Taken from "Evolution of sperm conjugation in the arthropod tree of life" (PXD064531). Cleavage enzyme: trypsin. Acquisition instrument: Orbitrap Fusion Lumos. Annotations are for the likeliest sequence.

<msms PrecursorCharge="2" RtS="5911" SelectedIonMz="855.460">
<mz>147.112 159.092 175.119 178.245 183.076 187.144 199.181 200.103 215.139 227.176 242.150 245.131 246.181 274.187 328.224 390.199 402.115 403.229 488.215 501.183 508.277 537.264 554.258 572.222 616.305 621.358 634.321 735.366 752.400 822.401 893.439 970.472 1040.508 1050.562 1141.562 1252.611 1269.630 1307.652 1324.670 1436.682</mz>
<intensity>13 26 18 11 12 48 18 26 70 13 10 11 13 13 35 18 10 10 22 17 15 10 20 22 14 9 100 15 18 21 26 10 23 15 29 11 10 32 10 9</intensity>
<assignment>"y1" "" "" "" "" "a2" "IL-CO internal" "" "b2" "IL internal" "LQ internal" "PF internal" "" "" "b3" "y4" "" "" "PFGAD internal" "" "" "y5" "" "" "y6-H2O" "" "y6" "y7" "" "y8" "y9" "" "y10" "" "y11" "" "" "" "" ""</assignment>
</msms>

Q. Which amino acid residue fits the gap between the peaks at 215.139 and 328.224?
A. Difference 113.085, in line with leucine or isoleucine (L/I) (residue mass 113.084).

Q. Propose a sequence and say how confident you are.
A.
- TILLQTFASTPFGADK, near certain, 99%

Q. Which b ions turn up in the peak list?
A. b2 and b3.

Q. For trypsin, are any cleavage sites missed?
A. None present.

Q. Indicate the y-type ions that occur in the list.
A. y1, y4, y5, y6, y7, y8, y9, y10 and y11.

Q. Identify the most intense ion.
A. Assignment for m/z 634.321: y6, i.e. the last 6 residues (PFGADK), charge 1+.